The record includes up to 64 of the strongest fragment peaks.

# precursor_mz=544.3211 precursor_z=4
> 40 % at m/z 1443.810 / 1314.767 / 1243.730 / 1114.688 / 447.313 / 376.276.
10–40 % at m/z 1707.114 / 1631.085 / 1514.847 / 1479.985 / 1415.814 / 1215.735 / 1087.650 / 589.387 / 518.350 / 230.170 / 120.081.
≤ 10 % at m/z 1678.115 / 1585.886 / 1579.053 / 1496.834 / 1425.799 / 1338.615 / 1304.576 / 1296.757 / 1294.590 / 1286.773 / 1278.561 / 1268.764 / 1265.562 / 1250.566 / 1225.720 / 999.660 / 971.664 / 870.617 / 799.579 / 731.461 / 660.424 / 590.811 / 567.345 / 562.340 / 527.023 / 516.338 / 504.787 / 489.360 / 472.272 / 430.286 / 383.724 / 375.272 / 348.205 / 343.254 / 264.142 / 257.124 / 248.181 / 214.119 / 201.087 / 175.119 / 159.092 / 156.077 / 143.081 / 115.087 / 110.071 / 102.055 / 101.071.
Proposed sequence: (+229.16)-IK(+229.16)VAEDEAEAAAAAK(+229.16), 99%
Modified residues: a TMT 6/10/11-plex tag on the N-terminus, a TMT 6/10/11-plex tag on K2 and a TMT 6/10/11-plex tag on K15
Elemental formula: C87[13C]12H167N20[15N]3O30
Mass error: -0.5 ppm
Explained intensity: 78%
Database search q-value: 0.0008
Source protein: Amino acid transporter heavy chain SLC3A2 (SLC3A2, P08195)
Location: 146-160
Neutral mass: 2173.255 Da
Residues the ladder does not order: K2-V3
Annotated peaks: 102.055 is imm E | 115.087 is int AA-CO | 143.081 is int AA | 201.087 is int AE | 214.119 is int AAA | 230.170 is whole tag | 343.254 is b1 | 376.276 is y1 | 430.286 is y2-NH3 | 447.313 is y2 | 518.350 is y3 | 589.387 is y4 | 660.424 is y5 | 731.461 is y6 | 799.579 is b3 | 870.617 is b4 | 971.664 is a5 | 999.660 is b5 | 1114.688 is b6 | 1215.735 is a7 | 1225.720 is b7-H2O | 1243.730 is b7 | 1286.773 is a8 | 1296.757 is b8-H2O | 1314.767 is b8 | 1415.814 is a9 | 1425.799 is b9-H2O | 1443.810 is b9 | 1496.834 is b10-H2O | 1514.847 is b10 | 1585.886 is b11

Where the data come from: This sample is of Homo sapiens origin. Sample details: material: esophageal biopsy; multiplexed: Barrett's esophagus, paired adjacent normal and non-Barrett's control biopsies. enzyme=trypsin. Instrument used: Q Exactive HF-X. Processing: isotope clusters collapsed and converted to charge 1; other peaks left as measured.